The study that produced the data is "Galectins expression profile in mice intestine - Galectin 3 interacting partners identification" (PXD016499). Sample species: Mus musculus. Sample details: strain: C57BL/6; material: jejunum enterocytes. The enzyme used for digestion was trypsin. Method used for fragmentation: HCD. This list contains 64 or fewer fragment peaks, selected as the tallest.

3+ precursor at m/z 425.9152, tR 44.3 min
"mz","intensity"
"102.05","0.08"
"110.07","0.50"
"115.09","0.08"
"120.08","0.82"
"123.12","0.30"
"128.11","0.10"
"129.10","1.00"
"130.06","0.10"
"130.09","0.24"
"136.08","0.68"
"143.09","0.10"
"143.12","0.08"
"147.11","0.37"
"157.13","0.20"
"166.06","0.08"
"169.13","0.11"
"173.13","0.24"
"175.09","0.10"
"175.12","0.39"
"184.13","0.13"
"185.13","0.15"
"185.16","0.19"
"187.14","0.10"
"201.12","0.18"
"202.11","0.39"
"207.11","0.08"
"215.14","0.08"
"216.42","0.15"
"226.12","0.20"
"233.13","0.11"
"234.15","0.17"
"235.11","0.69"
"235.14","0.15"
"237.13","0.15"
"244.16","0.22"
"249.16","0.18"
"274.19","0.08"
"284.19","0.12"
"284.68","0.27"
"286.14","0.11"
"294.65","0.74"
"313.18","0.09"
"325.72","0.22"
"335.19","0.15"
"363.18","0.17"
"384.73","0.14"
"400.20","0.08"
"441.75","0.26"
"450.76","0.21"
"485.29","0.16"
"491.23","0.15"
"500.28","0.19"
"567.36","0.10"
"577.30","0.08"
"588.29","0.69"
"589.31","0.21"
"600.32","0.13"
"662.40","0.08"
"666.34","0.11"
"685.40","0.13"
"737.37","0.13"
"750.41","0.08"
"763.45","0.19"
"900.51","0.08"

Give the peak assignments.
147.11 is y(1) +K | 234.15 is y(2) +S | 335.19 is y(3) +T | 662.40 is y(6) +LTI | 763.45 is y(7) +T | 900.51 is y(8) +H | 450.76 is y(8) 2+ | 129.10 is y(1)-H2O | 130.09 is y(1)-NH3 | 441.75 is y(8)-H2O 2+ | 249.16 is a(2) | 400.20 is internal-YVH | 110.07 is immonium H | 136.08 is immonium Y

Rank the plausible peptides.
#1 LYVHTLTITSK | 0.99

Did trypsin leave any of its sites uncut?
Zero missed sites.

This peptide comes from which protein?
GPI-anchor transamidase component PIGT (Pigt, Q8BXQ2), residues 399 to 409.

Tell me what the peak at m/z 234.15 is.
m/z 234.15 corresponds to y(2), i.e. the last 2 residues (SK), charge 1+.